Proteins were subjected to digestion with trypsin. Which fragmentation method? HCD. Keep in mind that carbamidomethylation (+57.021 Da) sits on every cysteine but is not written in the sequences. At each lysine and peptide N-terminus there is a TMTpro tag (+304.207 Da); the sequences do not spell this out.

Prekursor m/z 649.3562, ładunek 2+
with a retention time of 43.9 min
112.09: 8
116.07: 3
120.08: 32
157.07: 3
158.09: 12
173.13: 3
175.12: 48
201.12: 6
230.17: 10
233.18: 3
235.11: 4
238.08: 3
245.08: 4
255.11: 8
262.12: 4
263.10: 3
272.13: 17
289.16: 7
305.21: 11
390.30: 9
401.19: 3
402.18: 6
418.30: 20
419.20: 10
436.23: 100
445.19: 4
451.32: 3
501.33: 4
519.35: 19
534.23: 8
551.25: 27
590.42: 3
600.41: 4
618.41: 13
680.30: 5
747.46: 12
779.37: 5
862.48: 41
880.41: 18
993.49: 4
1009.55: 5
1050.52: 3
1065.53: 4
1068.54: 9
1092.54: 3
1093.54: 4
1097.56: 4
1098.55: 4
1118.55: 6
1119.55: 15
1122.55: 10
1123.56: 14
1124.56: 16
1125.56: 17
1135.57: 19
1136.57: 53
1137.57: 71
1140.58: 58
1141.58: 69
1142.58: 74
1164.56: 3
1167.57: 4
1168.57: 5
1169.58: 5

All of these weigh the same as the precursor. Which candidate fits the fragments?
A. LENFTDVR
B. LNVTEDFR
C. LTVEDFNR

LTVEDFNR, labeled C. A count of matched b and y ions gives 3 for A, 3 for B and 13 for C.

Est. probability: 99%
Assigned peaks: y3 = 436.23; y1 = 175.12; b5 = 862.48; immonium F = 120.08; y4 = 551.25; b1 = 418.30; b2 = 519.35; y7 = 880.41; y2-NH3 = 272.13; b3 = 618.41; b4 = 747.46; y1-NH3 = 158.09; whole tag = 305.21; y3-NH3 = 419.20; a1 = 390.30; immonium R-NH3 = 112.09; y4-NH3 = 534.23; y2 = 289.16; int TV = 201.12; y5 = 680.30; y6 = 779.37; b6 = 1009.55; b2-H2O = 501.33; int DF-CO = 235.11; int TVED = 445.19; int FN = 262.12; int ED = 245.08; b3-H2O = 600.41; int TV-CO = 173.13; int DF = 263.10; a3 = 590.42